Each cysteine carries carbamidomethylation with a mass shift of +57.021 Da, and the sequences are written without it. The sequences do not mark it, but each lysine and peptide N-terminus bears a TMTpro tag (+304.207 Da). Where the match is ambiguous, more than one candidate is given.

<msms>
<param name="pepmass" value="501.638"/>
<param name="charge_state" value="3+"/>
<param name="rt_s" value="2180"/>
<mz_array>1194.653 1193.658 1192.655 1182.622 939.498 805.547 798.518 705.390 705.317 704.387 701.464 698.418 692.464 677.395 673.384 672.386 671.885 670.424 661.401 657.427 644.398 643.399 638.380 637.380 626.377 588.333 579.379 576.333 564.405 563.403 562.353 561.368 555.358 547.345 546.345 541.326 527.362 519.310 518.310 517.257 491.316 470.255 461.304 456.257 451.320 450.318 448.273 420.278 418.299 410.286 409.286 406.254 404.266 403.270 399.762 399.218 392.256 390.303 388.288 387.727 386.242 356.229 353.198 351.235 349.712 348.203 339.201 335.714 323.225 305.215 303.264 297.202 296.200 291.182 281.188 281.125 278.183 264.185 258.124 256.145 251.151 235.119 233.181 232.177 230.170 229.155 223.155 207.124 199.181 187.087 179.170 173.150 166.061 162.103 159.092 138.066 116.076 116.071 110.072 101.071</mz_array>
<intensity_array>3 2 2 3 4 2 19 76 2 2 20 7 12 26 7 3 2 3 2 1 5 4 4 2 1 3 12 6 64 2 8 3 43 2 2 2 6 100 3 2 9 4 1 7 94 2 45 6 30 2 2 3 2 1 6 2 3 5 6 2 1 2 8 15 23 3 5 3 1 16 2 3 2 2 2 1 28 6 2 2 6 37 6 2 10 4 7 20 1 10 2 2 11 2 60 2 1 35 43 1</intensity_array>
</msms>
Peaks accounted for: y(1)+ +K 451.320 | y(2)+ +I 564.405 | y(3)+ +H 701.464 | y(3)++ 351.235 | y(4)+ +P 798.518 | y(4)++ 399.762 | b(1)+ +E[Methyl] 448.273 | b(2)+ +A 519.310 | b(3)+ +W 705.390 | b(5)+ +PH 939.498 | b(5)++ 470.255 | a(1)+ 420.278 | a(2)+ 491.316 | a(3)+ 677.395 | internal-PH-CO 207.124 | internal-HI-CO 223.155 | internal-PH 235.119 | internal-HI 251.151 | internal-AW 258.124 | internal-PHI 348.203 | immonium H 110.072 | immonium W 159.092 | whole tag 305.215
Best candidate: E[Methyl]AWPHIK
Confidence: high
PTMs: methylation on E1
Formula: C59[13C]14H113N13[15N]4O16
Matched intensity: 62%
Cleavages seen: 6 of 6
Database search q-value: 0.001
Species: Homo sapiens
Stretches of unproven order: none

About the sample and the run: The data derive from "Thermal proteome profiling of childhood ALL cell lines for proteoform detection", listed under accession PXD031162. The sample was sourced from Homo sapiens. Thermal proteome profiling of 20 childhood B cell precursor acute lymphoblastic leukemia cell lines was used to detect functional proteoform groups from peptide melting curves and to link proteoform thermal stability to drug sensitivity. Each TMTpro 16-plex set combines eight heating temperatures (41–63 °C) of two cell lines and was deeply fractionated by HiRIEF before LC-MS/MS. Experimental condition: material: cells; health: childhood B cell precursor acute lymphoblastic leukemia; extract: soluble protein after heat treatment; fraction: 56. Protein cleavage by trypsin. Fragmentation: HCD; instrument: Q Exactive HF.